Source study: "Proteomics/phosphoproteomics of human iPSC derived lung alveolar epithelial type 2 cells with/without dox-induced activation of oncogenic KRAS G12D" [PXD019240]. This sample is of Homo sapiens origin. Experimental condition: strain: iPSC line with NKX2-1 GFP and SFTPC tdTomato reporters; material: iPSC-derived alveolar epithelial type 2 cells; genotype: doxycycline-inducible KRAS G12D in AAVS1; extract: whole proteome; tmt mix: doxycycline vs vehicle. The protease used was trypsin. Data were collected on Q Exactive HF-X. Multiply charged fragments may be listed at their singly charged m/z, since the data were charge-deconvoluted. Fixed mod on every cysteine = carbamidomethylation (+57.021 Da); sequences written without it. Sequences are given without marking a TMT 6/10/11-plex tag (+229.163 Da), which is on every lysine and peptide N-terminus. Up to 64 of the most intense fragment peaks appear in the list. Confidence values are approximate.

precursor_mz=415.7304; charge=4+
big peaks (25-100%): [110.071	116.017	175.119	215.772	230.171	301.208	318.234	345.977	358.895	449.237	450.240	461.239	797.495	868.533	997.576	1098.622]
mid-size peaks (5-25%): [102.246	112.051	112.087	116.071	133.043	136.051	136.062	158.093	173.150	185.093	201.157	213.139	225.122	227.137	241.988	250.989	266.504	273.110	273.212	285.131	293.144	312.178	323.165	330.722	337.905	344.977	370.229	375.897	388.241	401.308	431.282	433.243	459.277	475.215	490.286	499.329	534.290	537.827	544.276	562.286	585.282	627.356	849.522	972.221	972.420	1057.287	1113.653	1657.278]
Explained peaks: {"175.119": "y1", "330.722": "y3(2+)", "797.495": "y4", "266.504": "y4(3+)", "868.533": "y5", "997.576": "y6", "1098.622": "y7", "301.208": "b1", "461.239": "b2", "562.286": "b3", "158.093": "y1-NH3", "490.286": "y6-H2O(2+)", "544.276": "b3-H2O", "273.212": "a1", "433.243": "a2", "534.290": "a3", "110.071": "Imm-H", "112.087": "Imm-R-NH3", "133.043": "Imm-C(cam)", "230.171": "cleaved tag"}
Best match: ACTTEAHKQR
P(correct): 0.99
Modifications: only the fixed ones | Formula: C63[13C]8H120N20[15N]2O21S | Error: -0.2 ppm | Source protein: Transcription initiation factor TFIID subunit 12 (TAF12, Q16514) | Residues: 142-151 | Neutral mass: 1658.892 Da